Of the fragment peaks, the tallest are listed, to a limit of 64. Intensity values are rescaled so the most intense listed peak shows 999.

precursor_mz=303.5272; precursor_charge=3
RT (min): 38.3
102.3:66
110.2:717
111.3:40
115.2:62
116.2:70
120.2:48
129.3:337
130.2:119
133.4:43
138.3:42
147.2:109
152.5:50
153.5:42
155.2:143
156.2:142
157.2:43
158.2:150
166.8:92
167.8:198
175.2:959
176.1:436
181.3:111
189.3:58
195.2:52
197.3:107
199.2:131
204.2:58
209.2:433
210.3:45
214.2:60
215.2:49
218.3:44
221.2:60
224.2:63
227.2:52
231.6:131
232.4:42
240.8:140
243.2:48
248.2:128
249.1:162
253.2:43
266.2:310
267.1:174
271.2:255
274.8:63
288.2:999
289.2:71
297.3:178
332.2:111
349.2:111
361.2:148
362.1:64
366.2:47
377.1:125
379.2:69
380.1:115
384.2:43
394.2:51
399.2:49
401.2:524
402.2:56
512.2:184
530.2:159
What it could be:
- HKIELLR | 99%
PTMs: none | Monoisotopic mass: 907.5603 Da | Mass error: -0.6 ppm | Bond coverage: 4 of 6 | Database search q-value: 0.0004 | From protein: Uncharacterized protein (SPN3US_0162, G5DEQ5) | Location: 87-93 | Observed mass: 907.560 Da | Order taken from the database: H1-I3
Assignments: 175.2 (y1+), 288.2 (y2+), 401.2 (y3+), 530.2 (y4+), 379.2 (b3+), 158.2 (y1-NH3+), 271.2 (y2-NH3+), 248.2 (b2-H2O+), 249.1 (b2-NH3+), 361.2 (b3-H2O+), 266.2 (b2+ or y4++), 110.2 (imm. H), 402.2 (y3+ 13C)

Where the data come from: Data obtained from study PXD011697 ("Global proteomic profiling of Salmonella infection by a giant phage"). The sample analysed here came from Salmonella phage SPN3US. Recorded for this sample: material: cells; medium: M9CA medium with glucose. Digested with trypsin. Spectra from Orbitrap Fusion Lumos. Fragments were measured at unit resolution, so match them within 0.5 m/z.